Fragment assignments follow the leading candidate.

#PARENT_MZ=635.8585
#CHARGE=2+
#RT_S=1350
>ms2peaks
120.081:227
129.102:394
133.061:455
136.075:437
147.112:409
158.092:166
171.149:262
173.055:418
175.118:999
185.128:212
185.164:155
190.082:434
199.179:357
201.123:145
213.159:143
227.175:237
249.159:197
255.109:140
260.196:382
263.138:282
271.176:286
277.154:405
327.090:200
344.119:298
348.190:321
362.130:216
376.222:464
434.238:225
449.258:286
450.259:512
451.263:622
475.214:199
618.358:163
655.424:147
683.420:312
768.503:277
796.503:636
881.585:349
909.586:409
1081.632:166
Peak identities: b7 796.503, y1 133.061, y2 190.082, y2-NH3 173.055, b8 909.586, b6 683.420, y4-H2O 344.119, a7 768.503, y4 362.130, y5 475.214, b10 1081.632, a6 655.424
Proposed peptide: RKPSTILIGDGN [very likely, 90%]
Formula: C54H95N17O18; Calculated monoisotopic mass: 1269.7041 Da; Intensity explained: 31%; Backbone bonds with an ion: 5 of 11

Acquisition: The sample analysed here came from Prorocentrum donghaiense. Sample conditions: material: cells (field phytoplankton); setting: coastal sea, dinoflagellate bloom area; extract: tryptic peptides, high-pH reversed-phase fraction. The digesting enzyme was trypsin. Data were collected with HCD fragmentation on Q Exactive HF.